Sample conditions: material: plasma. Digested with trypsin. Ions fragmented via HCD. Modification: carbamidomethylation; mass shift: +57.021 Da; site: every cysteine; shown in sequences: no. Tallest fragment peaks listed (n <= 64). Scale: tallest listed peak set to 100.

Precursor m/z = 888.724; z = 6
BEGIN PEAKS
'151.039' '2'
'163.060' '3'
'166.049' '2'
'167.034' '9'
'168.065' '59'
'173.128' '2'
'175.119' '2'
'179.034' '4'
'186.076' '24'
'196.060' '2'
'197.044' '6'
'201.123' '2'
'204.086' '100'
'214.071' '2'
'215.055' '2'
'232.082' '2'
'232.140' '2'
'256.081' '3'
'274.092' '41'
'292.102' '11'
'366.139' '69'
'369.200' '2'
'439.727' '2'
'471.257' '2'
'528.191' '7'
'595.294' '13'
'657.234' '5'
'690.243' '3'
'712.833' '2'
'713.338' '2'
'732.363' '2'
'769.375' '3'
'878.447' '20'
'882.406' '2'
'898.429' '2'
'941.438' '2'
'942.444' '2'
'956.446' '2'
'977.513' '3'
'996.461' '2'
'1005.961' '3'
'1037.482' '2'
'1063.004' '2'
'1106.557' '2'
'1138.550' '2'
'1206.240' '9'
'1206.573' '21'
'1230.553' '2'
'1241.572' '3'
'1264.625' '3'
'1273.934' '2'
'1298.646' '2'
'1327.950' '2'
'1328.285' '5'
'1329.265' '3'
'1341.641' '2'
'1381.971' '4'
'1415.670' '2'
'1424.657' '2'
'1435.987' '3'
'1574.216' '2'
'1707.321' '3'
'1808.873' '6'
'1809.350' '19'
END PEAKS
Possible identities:
1. SLGNVNFTVSAEALESQELCGTEVPSVPEHGR, glycosylated (about 1914 Da of glycan, composition uncertain) (90%)
Observed mass: 5326.300 Da
Peak assignments:
204.086  HexNAc
366.139  HexHexNAc
168.065  HexNAc-2H2O
274.092  NeuAc-H2O
186.076  HexNAc-H2O
1206.573  Y1(3+)+i
878.447  y8
595.294  y5
292.102  NeuAc
1206.240  Y1(3+)
528.191  Hex2HexNAc
1328.285  Y3(3+)+i
657.234  HexHexNAcNeuAc
1381.971  Y4(3+)
1005.961  y18(2+)
977.513  y9
769.375  y14(2+)
1264.625  y12
1435.987  Y5(3+)
1707.321  Y0(2+)
1241.572  y23(2+)
173.128  a2
201.123  b2
439.727  y8(2+)
941.438  y17(2+)
1424.657  y13
369.200  y3
471.257  b5
175.119  y1
713.338  y13(2+)+i
1341.641  y25(2+)
1273.934  Y2(3+)
712.833  y13(2+)
1138.550  Y0(3+)
232.140  y2
1106.557  y10
1327.950  Y3(3+)
732.363  b7